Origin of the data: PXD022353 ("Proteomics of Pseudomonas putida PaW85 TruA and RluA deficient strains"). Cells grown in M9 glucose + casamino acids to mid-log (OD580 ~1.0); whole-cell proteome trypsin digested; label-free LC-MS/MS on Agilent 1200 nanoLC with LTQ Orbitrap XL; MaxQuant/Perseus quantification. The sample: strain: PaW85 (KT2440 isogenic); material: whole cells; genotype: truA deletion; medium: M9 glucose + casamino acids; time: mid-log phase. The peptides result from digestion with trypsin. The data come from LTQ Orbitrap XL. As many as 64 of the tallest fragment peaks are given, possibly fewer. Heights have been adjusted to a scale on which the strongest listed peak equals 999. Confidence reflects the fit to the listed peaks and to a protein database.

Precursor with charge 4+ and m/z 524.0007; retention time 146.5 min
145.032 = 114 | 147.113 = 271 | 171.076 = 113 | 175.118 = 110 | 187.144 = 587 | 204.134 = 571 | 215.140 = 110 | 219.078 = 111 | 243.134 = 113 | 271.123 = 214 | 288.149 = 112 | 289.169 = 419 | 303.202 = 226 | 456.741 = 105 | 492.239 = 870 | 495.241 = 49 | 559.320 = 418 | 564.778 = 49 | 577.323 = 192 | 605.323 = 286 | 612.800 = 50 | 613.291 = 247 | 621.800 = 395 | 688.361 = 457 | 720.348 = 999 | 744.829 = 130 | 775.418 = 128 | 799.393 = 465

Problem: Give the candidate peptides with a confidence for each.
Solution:
1. MRFGIDMNTDHTLEEVGK | very strong, 99%

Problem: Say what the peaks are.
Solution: 147.113: y1; 187.144: internal TL-28; 204.134: y2; 215.140: internal TL; 243.134: internal LE; 271.123: b2-17; 288.149: b2; 303.202: y3; 456.741: y8^2; 492.239: b4; 564.778: y10^2; 577.323: a5; 605.323: b5; 612.800: y11-18^2; 613.291: y11-17^2; 621.800: y11^2; 720.348: b6; 744.829: y13^2; 775.418: y7

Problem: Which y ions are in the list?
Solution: y1, y2, y3, y7, y8, y10, y11 and y13.

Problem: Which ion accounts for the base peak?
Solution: The peak at m/z 720.348 is b6: the first 6 residues (MRFGID), charge 1+.